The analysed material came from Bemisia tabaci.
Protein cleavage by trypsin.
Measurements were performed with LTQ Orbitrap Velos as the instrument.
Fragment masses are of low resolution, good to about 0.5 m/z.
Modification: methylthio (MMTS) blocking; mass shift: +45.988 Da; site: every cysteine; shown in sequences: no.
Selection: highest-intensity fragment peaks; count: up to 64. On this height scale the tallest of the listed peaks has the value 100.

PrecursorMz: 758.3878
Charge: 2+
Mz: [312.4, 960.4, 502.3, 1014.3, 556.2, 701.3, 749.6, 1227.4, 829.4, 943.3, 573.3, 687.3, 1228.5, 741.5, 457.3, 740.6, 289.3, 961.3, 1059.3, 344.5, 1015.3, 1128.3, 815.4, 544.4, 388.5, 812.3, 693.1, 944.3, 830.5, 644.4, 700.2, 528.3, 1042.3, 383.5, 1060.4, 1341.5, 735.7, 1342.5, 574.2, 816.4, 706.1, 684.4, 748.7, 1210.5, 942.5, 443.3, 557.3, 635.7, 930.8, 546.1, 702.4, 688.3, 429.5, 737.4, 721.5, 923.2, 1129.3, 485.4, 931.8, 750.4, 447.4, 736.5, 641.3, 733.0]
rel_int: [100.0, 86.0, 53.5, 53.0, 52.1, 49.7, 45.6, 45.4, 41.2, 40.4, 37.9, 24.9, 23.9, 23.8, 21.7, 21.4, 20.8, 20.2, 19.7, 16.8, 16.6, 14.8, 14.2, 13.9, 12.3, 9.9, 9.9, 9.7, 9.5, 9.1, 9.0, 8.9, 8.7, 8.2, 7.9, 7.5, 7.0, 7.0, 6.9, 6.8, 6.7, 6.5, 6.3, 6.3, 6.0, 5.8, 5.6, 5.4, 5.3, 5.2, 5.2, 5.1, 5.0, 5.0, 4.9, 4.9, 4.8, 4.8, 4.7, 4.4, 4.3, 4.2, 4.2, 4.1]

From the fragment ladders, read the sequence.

The 2+ precursor at m/z 758.3878 corresponds to a neutral mass of 1514.761 Da.

Reading the y ions from the C-terminus, with water plus a proton (19.018) as the start:
y2 289.3: +270.3 = maybe N + R; order not shown
y4 502.3: +213.0 = maybe G + R, or N + V; order not shown
y5 573.3: +71.0 = A
y6 701.3: +128.0 = K/Q
y7 829.4: +128.1 = K/Q
y8 960.4: +131.0 = M
y9 1059.3: +98.9 = V
Going from the last y ion to the whole peptide (MH+): 456.5 = residues not identified by this step

b series (read from the N-terminus; start 1.007, a proton):
b(n) 457.3: +456.3 = residues not identified by this step
b(n) 556.2: +98.9 = V
b(n) 687.3: +131.1 = M
b(n) 815.4: +128.1 = K/Q
b(n) 943.3: +127.9 = K/Q
b(n) 1014.3: +71.0 = A
b(n) 1128.3: +114.0 = N
b(n) 1227.4: +99.1 = V
b(n) 1341.5: +114.1 = N
Gap from the last b ion to MH+ - H2O: 156.3 = R

Partial sequence: {456.3}VM(K/Q)(K/Q)ANVNR.

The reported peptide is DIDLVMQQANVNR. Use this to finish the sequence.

456.3 = DIDL (calculated 456.222)
Total: 1514.751 Da calculated, 1514.761 Da from the precursor.

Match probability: 90%
Peak labels: 289.3 = y2+; 502.3 = y4+; 573.3 = y5+; 701.3 = y6+; 829.4 = y7+; 960.4 = y8+; 1059.3 = y9+; 644.4 = y11++; 457.3 = b4+; 556.2 = b5+; 687.3 = b6+; 815.4 = b7+; 943.3 = b8+; 1014.3 = b9+; 1128.3 = b10+; 1227.4 = b11+; 1341.5 = b12+; 684.4 = y6-NH3+; 812.3 = y7-NH3+; 1042.3 = y9-NH3+; 1210.5 = b11-NH3+; 528.3 = a5+; 749.6 = prec-H2O++; 557.3 = b5+ M+1; 574.2 = y5+ M+1; 688.3 = b6+ M+1; 702.4 = y6+ M+1; 816.4 = b7+ M+1; 830.5 = y7+ M+1; 944.3 = b8+ M+1; 961.3 = y8+ M+1; 1015.3 = b9+ M+1; 1060.4 = y9+ M+1; 1129.3 = b10+ M+1; 1228.5 = b11+ M+1; 1342.5 = b12+ M+1